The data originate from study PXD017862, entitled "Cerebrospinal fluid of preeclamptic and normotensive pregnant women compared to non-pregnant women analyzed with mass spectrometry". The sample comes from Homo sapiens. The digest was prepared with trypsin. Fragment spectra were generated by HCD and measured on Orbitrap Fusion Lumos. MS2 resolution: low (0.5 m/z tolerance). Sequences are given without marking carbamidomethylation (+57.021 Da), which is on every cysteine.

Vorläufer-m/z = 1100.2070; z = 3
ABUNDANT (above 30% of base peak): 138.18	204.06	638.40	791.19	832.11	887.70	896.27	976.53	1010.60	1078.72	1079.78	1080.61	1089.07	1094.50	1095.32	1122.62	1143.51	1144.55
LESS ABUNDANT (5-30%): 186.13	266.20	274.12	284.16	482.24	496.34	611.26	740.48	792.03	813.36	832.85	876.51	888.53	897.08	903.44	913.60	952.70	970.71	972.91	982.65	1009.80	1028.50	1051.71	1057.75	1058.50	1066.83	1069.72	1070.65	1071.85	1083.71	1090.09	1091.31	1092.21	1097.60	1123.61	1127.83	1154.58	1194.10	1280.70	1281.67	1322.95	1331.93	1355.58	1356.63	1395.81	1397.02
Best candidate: SGLDHKFQDDPDGLHQLDGTPLTAEDIVHK, probability 99%
PTMs: none | Theoretical neutral mass: 3297.5902 Da | Precursor mass error: +2.7 ppm | Explained intensity: 53% | Protein match: Secretogranin-3 (SCG3, Q8WXD2) | Position in protein: 125-154 | Residues whose order the peaks leave open: S1-D4, H5-K6, F7-Q8, P11-D12, G13-L14, G19-T20, P21-A24, I27-V28
Fragment annotation: precursor-H2O^3 1094.50, b10 1143.51, b20^2 1089.07, y20^2 1078.72, b10 iso1 1144.55, y10 1122.62, b16^2 896.27, y16^2 887.70, y26^3 976.53, b6 638.40, b15^2 832.11, y2 284.16, y20-H2O^2 1069.72, b17^2 952.70, y2-H2O 266.20, y10 iso1 1123.61, y12 1280.70, y18^2 or b27^3 972.91, b9 1028.50, y13 1395.81, a5 482.24, y4 496.34, b29^3 1051.71, y5 611.26, b8 913.60, b12 1355.58, b12 iso1 1356.63, y6 740.48, b18^2 1009.80